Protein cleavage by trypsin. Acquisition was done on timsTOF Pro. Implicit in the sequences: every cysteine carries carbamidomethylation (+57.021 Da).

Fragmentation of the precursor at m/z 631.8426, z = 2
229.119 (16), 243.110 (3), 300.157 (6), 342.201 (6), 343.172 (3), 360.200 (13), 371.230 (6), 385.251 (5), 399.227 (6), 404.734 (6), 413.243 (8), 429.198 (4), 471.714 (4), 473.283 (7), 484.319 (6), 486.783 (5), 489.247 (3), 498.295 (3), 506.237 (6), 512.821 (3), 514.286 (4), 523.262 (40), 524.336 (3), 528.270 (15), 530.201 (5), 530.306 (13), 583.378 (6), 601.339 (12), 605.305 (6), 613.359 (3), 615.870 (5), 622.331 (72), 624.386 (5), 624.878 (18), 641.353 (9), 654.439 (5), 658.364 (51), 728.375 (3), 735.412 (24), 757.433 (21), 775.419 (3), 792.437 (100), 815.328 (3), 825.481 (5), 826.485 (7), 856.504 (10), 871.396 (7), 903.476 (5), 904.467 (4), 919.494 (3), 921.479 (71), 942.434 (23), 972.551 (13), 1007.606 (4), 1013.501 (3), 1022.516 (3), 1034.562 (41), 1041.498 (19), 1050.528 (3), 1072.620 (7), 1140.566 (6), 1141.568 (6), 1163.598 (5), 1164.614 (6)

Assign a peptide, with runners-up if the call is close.
VEIEGIVYANR - 0.99

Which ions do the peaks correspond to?
229.119 → b2
300.157 → internal-IEG
342.201 → b3
343.172 → y3-NH3
360.200 → y3
399.227 → internal-EGIV
413.243 → internal-IEGI
429.198 → internal-EIEG
506.237 → y4-NH3
523.262 → y4
528.270 → b5
605.305 → y5-NH3
613.359 → a6
622.331 → y5
641.353 → b6
735.412 → y6
775.419 → y7-NH3
792.437 → y7
903.476 → b8
904.467 → y8-NH3
921.479 → y8
1034.562 → y9
1163.598 → y10

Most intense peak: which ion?
That peak, m/z 792.437, is y7: the last 7 residues (GIVYANR), charge 1+.

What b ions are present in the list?
b2, b3, b5, b6 and b8.

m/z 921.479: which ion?
The m/z 921.479 peak is y8, meaning the last 8 residues (EGIVYANR), charge 1+.

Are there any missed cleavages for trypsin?
Count: 0.